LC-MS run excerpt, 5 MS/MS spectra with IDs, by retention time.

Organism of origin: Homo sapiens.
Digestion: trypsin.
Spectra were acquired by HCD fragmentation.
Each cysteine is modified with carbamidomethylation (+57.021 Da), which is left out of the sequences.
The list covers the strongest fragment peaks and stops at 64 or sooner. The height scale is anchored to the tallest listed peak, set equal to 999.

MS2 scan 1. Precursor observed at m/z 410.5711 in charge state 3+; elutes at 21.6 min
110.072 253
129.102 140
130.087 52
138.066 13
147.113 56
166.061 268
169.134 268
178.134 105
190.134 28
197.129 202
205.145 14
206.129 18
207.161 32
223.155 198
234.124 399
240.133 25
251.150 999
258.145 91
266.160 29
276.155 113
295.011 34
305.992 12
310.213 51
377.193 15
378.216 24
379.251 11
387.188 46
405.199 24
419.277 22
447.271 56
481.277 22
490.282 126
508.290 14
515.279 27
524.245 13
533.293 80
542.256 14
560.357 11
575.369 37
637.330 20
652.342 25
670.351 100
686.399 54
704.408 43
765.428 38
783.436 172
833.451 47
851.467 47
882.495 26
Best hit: LHPVLHKEEK (high)
Peaks accounted for: 110.072 (imm. H), 129.102 (y1-H2O), 130.087 (y1-NH3), 147.113 (y1), 169.134 (int. PV-CO), 197.129 (int. PV), 223.155 (a2), 251.150 (b2), 258.145 (y2-H2O), 266.160 (int. HK), 276.155 (y2), 310.213 (int. PVL), 387.188 (y3-H2O), 405.199 (y3), 419.277 (a4), 447.271 (b4), 481.277 (y8-H2O++), 490.282 (y8++), 508.290 (int. LHKE), 515.279 (y4-H2O), 524.245 (int. HKEE), 533.293 (y4), 560.357 (b5), 575.369 (int. PVLHK), 652.342 (y5-H2O), 670.351 (y5), 704.408 (int. PVLHKE), 765.428 (y6-H2O), 783.436 (y6)

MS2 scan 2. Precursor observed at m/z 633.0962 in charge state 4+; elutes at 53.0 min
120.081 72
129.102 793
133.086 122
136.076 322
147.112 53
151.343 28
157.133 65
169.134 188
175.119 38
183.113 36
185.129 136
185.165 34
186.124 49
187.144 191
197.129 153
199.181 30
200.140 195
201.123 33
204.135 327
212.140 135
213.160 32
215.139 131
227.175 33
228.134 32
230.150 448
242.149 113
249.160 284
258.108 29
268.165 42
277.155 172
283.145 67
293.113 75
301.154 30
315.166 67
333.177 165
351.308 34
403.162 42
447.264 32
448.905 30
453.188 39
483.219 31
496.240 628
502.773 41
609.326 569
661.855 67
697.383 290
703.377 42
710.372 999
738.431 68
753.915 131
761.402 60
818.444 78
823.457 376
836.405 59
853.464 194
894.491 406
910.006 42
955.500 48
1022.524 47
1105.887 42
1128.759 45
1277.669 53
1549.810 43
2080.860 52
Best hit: TKPVTGNLRPEEALQALTIYEGK picked at isotope +1 (fairly high)
Peaks accounted for: 129.102 (y1-H2O), 136.076 (imm. Y), 147.112 (y1), 157.133 (int. AL-CO), 169.134 (int. PV-CO), 183.113 (int. VT-H2O), 185.129 (int. AL), 186.124 (y2-H2O), 187.144 (int. LT-CO), 197.129 (int. PV), 200.140 (int. NL-CO), 201.123 (int. VT), 204.135 (y2), 212.140 (b2-H2O), 215.139 (int. LT), 228.134 (int. NL), 230.150 (b2), 242.149 (int. LQ), 249.160 (int. IY-CO), 277.155 (int. IY), 293.113 (int. YE), 315.166 (y3-H2O), 333.177 (y3), 496.240 (y4), 502.773 (y9-H2O++), 609.326 (y5), 661.855 (b12++), 697.383 (b13++), 710.372 (y6), 753.915 (b14++), 823.457 (y7), 853.464 (b16++), 894.491 (y8), 910.006 (b17++)

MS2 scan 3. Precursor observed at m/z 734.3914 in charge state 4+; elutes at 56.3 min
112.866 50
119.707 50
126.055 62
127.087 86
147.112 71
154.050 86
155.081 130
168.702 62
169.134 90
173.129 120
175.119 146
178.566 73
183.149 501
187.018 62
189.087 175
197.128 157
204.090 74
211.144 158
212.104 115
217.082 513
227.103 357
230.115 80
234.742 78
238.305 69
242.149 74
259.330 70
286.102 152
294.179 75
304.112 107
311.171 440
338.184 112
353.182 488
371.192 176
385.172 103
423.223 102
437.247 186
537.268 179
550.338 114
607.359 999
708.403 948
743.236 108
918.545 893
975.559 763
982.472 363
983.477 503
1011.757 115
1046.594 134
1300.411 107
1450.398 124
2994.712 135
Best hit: SESVLLHM[Oxidation]PQPVNPELTAGPITGLVYR (fairly high)
Peaks accounted for: 127.087 (int. GP-CO), 155.081 (int. GP), 169.134 (int. PV-CO), 175.119 (y1), 183.149 (int. PI-CO), 189.087 (a2), 197.128 (int. PV), 211.144 (int. PI), 212.104 (int. NP), 217.082 (b2), 227.103 (int. PE), 230.115 (int. TAG), 286.102 (b3-H2O), 304.112 (b3), 311.171 (int. PVN), 338.184 (y2), 385.172 (b4-H2O), 437.247 (y3), 537.268 (int. PVNPE), 550.338 (y4), 607.359 (y5), 708.403 (y6), 918.545 (y8), 975.559 (y9), 1046.594 (y10)

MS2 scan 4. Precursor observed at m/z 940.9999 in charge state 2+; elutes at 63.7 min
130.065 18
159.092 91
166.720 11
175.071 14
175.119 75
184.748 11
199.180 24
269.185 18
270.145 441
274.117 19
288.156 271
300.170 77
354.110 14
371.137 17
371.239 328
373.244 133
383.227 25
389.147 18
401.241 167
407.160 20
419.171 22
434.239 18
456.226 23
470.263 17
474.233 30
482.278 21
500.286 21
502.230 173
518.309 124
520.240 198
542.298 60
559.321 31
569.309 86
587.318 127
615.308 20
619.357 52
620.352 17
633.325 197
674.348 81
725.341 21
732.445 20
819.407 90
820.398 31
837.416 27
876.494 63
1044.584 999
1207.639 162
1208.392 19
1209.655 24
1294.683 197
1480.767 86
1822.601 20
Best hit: SSLIWSYPAGSLTFPVR (high)
Peaks accounted for: 159.092 (imm. W), 175.071 (b2), 175.119 (y1), 270.145 (b3-H2O), 274.117 (int. WS), 288.156 (b3), 300.170 (int. IW), 371.239 (y3), 373.244 (a4), 383.227 (b4-H2O), 401.241 (b4), 500.286 (int. SLIW), 518.309 (y4), 559.321 (a5), 569.309 (b5-H2O), 587.318 (b5), 619.357 (y5), 674.348 (b6), 732.445 (y6), 819.407 (b7-H2O), 837.416 (b7), 876.494 (y8), 1044.584 (y10), 1207.639 (y11), 1294.683 (y12), 1480.767 (y13)

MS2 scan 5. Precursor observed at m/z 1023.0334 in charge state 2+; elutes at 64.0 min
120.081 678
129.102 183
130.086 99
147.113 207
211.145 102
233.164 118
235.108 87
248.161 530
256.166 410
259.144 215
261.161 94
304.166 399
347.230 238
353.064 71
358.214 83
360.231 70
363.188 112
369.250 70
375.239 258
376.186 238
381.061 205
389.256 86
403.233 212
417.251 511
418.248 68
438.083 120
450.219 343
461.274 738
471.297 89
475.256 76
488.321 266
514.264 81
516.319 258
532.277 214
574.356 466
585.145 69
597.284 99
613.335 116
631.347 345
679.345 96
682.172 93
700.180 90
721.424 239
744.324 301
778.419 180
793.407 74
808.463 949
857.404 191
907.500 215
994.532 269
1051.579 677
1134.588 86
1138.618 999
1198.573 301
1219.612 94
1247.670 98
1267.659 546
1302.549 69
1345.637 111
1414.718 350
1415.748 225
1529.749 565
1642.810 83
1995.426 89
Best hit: VGVFLDFESGSVSFLNVTK (high)
Peaks accounted for: 120.081 (imm. F), 129.102 (a2), 130.086 (y1-NH3), 147.113 (y1), 233.164 (int. FL-CO), 235.108 (int. SF), 248.161 (y2), 256.166 (b3), 261.161 (int. FL), 304.166 (int. GVF), 347.230 (y3), 360.231 (int. VFL), 375.239 (a4), 376.186 (int. FLD), 403.233 (b4), 417.251 (int. GVFL), 461.274 (y4), 475.256 (int. VFLD), 488.321 (a5), 516.319 (b5), 574.356 (y5), 613.335 (b6-H2O), 631.347 (b6), 721.424 (y6), 778.419 (b7), 808.463 (y7), 1051.579 (y10), 1138.618 (y11), 1219.612 (b12-H2O), 1267.659 (y12), 1414.718 (y13), 1529.749 (y14)